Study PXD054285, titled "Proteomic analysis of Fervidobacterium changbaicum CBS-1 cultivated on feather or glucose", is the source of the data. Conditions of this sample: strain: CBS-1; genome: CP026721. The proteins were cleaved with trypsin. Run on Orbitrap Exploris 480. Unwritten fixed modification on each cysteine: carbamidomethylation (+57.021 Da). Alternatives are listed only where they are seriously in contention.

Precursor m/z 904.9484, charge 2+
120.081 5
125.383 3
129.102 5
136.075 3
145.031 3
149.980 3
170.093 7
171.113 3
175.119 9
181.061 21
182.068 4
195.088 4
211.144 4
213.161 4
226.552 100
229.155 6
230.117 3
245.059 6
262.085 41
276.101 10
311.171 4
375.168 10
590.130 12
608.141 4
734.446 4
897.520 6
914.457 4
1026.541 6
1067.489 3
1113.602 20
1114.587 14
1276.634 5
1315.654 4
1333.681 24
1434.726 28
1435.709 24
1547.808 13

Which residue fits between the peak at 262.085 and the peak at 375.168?
Taking the difference yields 113.083, in agreement with leucine or isoleucine (L/I), residue mass 113.084.

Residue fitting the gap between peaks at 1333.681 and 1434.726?
The observed gap, 101.045, agrees with the residue mass of threonine (T), 101.048.

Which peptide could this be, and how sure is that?
1. NM[Oxidation]LTGYSEYSIFVLR (firm)

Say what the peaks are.
b2: 262.085
y12: 1434.726
y11: 1333.681
y9: 1113.602
y13: 1547.808
b3: 375.168
y1: 175.119
y7: 897.520
b2-NH3: 245.059
F immonium: 120.081
b3-CH4SO: 311.171
y11-H2O: 1315.654
VL internal: 213.161
y6: 734.446
Y immonium: 136.075

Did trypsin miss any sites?
None present.

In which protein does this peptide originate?
Aspartate carbamoyltransferase (pyrB, A0ABX5QUT0), residues 99 to 113.